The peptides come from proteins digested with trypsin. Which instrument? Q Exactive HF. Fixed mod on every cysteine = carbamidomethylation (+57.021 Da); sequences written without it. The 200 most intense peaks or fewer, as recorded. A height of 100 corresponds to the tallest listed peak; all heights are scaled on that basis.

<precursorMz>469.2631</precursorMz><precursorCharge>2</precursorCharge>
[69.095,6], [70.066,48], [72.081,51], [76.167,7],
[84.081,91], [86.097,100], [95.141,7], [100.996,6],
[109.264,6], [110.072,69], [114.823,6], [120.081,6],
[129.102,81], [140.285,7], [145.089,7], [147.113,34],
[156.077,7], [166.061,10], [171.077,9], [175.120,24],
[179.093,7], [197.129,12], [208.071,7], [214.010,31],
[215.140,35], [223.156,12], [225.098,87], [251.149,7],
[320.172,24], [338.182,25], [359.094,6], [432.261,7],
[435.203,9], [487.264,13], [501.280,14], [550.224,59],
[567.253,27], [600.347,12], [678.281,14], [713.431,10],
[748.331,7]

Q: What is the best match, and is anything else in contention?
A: SHIVPTQR
Chance of being right: 0.98

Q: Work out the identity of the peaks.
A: [(175.120, "y1"), (501.280, "y4"), (600.347, "y5"), (713.431, "y6"), (225.098, "b2"), (338.182, "b3"), (320.172, "b3-H2O"), (197.129, "internal VP"), (223.156, "internal HI-CO"), (251.149, "internal HI"), (70.066, "imm P"), (72.081, "imm V"), (86.097, "imm L/I"), (110.072, "imm H")]

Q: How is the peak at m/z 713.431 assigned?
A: The ion at m/z 713.431 is y6, corresponding to the last 6 residues (IVPTQR), charge 1+.

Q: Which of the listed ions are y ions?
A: y1, y4, y5 and y6.